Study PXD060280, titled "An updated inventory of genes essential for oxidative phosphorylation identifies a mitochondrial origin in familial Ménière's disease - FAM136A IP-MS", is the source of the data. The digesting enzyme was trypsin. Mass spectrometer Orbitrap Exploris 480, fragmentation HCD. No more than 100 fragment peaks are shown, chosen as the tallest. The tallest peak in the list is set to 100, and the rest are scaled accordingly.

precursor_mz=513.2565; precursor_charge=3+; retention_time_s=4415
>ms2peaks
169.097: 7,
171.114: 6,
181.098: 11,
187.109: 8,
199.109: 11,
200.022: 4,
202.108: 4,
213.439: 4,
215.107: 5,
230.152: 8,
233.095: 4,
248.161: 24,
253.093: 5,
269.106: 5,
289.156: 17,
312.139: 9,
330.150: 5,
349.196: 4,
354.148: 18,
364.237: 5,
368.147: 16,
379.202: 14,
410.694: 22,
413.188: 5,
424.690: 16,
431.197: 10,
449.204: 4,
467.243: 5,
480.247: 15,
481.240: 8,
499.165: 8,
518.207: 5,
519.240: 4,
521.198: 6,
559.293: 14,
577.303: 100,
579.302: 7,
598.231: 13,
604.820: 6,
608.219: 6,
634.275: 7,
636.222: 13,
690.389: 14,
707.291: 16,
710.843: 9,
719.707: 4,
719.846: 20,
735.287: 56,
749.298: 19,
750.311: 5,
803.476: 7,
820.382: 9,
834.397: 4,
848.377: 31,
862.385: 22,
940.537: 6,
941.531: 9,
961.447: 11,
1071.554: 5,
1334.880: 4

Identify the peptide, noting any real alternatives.
- VDDHMHLIPTMTK (confidence 0.99)

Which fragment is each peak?
y2: 248.161
y3: 379.202
y4: 480.247
y5: 577.303
y5^2+: 289.156
y6: 690.389
y7: 803.476
y8: 940.537
y10^2+: 604.820
y12^2+: 719.846
b5: 598.231
b6: 735.287
b6^2+: 368.147
b7: 848.377
b7^2+: 424.690
b8: 961.447
b8^2+: 481.240
y2-H2O: 230.152
y3-H2O^2+: 181.098
y5-H2O: 559.293
y12-H2O^2+: 710.843
a2: 187.109
a6: 707.291
a7: 820.382
internal-PT-CO: 171.114
internal-PT: 199.109
internal-TM: 233.095
internal-DH: 253.093
internal-HM: 269.106
internal-PTM-H2O: 312.139
internal-PTM: 330.150
internal-HLI: 364.237
internal-PTMT: 431.197
internal-DDHM: 499.165

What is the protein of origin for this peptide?
Protein FAM136A (FAM136A, Q96C01), residues 115 to 127.

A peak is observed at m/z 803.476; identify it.
Ion: y7. m/z: 803.476. Corresponds to the last 7 residues (LIPTMTK), charge 1+.